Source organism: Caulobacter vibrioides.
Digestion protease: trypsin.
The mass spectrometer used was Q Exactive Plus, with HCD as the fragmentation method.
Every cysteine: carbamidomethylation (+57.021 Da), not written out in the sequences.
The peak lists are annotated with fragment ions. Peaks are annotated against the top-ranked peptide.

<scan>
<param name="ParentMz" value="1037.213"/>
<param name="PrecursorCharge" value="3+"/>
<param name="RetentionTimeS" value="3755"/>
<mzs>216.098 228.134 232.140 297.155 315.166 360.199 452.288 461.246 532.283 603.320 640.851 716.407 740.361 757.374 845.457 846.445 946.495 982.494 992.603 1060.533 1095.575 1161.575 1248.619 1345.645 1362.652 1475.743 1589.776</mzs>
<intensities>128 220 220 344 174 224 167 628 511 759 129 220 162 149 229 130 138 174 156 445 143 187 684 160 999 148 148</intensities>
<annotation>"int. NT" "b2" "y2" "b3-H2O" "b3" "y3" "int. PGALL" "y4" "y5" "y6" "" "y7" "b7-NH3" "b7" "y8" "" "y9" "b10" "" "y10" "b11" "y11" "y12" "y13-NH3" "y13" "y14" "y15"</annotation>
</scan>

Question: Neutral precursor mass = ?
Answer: First m/z − 1.00728, then × 3: 3108.617 Da.

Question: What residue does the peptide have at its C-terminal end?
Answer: R, arginine.

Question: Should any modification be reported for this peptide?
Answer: Nope.

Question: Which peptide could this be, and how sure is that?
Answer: LNSINTNPGALLALQNLNSTNTELAATQGR (0.99)